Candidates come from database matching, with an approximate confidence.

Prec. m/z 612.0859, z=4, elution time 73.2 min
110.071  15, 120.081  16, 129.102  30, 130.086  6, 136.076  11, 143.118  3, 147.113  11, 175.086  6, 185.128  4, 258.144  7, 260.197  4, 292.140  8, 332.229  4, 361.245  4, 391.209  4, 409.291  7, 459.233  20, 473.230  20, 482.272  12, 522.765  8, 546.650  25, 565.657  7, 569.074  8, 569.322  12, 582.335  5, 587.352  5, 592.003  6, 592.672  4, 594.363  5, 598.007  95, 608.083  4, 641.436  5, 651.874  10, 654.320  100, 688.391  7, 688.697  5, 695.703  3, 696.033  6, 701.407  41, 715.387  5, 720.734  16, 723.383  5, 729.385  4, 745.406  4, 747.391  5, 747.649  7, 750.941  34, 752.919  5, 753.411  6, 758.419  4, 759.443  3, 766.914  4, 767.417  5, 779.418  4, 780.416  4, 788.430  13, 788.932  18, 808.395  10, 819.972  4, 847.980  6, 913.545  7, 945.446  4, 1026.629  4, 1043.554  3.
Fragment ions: 110.071 [imm. H], 129.102 [y1-18], 130.086 [y1-17], 147.113 [y1], 258.144 [a3], 260.197 [y2], 292.140 [internal PGH], 361.245 [y3], 391.209 [internal PGHV], 473.230 [b9^2+], 482.272 [internal DLPR], 522.765 [b10^2+], 546.650 [y14^3+], 565.657 [y15^3+], 569.074 [y20^4+], 569.322 [y20^4+ isotope], 587.352 [y10^2+], 598.007 [y16^3+], 651.874 [y11^2+], 654.320 [b6], 695.703 [b19^3+], 696.033 [b19^3+ isotope], 701.407 [y12^2+], 720.734 [y19^3+], 729.385 [b20^3+], 750.941 [y13^2+], 808.395 [b8], 847.980 [y15^2+], 945.446 [b9]
Suggested sequence: GDLPRDPGHVVEQLSRSLQTLK
Confidence: 99%
Competing matches: nothing close
Modifications: none; Chemical formula: C105H177N33O34; Monoisotopic mass: 2444.3136 Da; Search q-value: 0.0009; Taxon: Homo sapiens; Order not fixed by the main ion series: G1-D2, P4-D6, Q13-Q19

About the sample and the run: The sample comes from Homo sapiens. Sample details: material: brain tumor tissue; clinical group: medulloblastoma; extract: HLA class II immunoprecipitation (Tü39 and L243). Measurement was carried out with no protease digestion. Spectra were recorded on Orbitrap Fusion Lumos using HCD fragmentation.